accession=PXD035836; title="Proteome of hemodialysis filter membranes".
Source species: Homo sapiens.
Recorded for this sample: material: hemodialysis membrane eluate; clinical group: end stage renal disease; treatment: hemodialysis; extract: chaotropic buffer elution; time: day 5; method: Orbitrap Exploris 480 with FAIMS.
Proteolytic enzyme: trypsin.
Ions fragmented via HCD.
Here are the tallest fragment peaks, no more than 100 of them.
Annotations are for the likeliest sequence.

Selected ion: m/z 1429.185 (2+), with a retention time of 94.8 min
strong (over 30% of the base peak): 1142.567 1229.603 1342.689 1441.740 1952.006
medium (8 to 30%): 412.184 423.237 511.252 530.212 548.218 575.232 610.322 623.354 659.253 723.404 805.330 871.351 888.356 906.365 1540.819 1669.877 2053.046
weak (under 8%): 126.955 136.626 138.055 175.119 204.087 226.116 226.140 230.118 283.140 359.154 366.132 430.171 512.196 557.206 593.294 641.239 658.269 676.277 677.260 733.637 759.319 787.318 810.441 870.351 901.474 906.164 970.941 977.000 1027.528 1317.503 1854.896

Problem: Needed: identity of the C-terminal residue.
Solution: Arginine, written R.

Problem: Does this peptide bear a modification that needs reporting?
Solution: Negative.

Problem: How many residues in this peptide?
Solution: It has 26 residues.

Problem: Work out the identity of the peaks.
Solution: y1 +R at 175.12 | y3 +TF at 423.24 | y5 +SI at 623.35 | y7 +FM at 901.47 | y10 +PGS at 1142.57 | y11 +S at 1229.60 | y12 +L at 1342.69 | y13 +V at 1441.74 | y14 +V at 1540.82 | y15 +E at 1669.88 | y18 +PGQ at 1952.01 | y19 +T at 2053.05 | b5 at 548.22 | b6 +E at 677.26 | b7 +Q at 805.33 | b8 +T at 906.37 | b5-18 at 530.21 | b6-18 at 659.25 | b7-18 at 787.32 | b8-18 at 888.36 | internal PGQ at 283.14 | internal TEQ at 359.15 | internal PGQE at 412.18 | internal PGQEV at 511.25 | internal PGQEVV at 610.32

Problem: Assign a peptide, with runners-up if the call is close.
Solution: ETTDTEQTPGQEVVLSPGSFMSITFR
Confidence: almost certain, 99%
Alternative assignments: none found